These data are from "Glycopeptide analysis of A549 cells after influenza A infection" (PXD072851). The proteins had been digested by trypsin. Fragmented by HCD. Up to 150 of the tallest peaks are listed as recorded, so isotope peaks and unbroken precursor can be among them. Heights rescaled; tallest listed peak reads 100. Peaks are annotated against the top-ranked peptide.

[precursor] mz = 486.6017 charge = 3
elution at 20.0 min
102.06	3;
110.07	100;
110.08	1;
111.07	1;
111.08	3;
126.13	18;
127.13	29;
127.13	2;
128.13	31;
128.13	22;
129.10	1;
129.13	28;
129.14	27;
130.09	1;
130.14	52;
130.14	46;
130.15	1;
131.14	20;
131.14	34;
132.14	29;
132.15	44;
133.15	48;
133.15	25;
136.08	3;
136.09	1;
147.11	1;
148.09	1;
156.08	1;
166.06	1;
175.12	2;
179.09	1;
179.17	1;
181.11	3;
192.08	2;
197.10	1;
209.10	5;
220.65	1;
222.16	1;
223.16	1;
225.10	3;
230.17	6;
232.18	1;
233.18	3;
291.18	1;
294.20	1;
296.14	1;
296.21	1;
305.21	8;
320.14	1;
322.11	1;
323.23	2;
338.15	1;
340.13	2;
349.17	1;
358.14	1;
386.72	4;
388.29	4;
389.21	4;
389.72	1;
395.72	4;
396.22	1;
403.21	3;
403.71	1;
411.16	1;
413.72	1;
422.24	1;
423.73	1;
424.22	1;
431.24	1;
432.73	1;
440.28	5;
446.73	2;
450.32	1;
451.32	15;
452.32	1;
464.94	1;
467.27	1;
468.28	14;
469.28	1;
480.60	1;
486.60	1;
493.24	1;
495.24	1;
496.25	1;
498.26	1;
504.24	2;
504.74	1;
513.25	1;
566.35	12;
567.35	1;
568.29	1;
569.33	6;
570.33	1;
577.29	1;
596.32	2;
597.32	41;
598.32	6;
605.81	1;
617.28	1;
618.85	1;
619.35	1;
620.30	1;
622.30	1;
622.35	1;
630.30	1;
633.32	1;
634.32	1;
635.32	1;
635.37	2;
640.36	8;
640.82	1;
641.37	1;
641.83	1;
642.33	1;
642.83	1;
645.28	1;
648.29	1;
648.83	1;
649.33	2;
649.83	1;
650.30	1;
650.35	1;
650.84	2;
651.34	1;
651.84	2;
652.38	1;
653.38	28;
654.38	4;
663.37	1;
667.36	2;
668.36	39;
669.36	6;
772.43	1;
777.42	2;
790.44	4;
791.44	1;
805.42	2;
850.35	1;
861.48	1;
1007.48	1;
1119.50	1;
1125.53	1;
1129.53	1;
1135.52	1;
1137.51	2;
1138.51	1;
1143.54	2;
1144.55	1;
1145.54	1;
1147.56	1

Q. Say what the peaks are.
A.
imm E 102.06
imm H 110.07
imm H iso1 111.08
tag reporter 126.13
tag reporter 127.13
tag reporter 127.13
tag reporter 128.13
tag reporter 128.13
tag reporter 129.13
tag reporter 129.14
tag reporter 130.14
tag reporter 130.14
tag reporter 130.15
tag reporter 131.14
tag reporter 131.14
tag reporter 132.14
tag reporter 132.15
tag reporter 133.15
tag reporter 133.15
imm Y 136.08
int(AH-CO) 181.11
int(HS-CO) 197.10
int(AH) 209.10
int(HS) 225.10
int(AHS) 296.14
cleaved tag 305.21
int(EAH-H2O) 320.14
int(HSD-H2O) 322.11
int(EAH) 338.15
int(HSD) 340.13
y4-H2O(2+) 386.72
y4(2+) 395.72
y4(2+) iso1 396.22
b4(2+) 403.21
b4(2+) iso1 403.71
int(AHSD) 411.16
y5-H2O(2+) 422.24
y5(2+) 431.24
a1 440.28
b5(2+) 446.73
y1 451.32
y1 iso1 452.32
b1 468.28
b1 iso1 469.28
parent-H2O(3+) 480.60
parent(3+) 486.60
b6-H2O(2+) 495.24
b6(2+) 504.24
b6(2+) iso1 504.74
y2 566.35
y2 iso1 567.35
a2 569.33
a2 iso1 570.33
b2 597.32
b2 iso1 598.32
y3-H2O 635.37
a3 640.36
a3 iso1 641.37
y3 653.38
y3 iso1 654.38
b3 668.36
b3 iso1 669.36
y4-H2O 772.43
a4 777.42
y4 790.44
y4 iso1 791.44
b4 805.42
y5 861.48
b6 1007.48

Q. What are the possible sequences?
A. (tmtpro)-YEAHSDK(tmtpro)
Chance of being right: 99%

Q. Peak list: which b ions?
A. b1, b2, b3, b4, b5 and b6.

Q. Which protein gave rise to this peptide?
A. Vacuolar protein sorting-associated protein 4A (VPS4A, Q9UN37, Homo sapiens), residues 45 to 51.

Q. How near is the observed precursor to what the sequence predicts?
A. Calculated m/z: 486.6009; error: +1.7 ppm.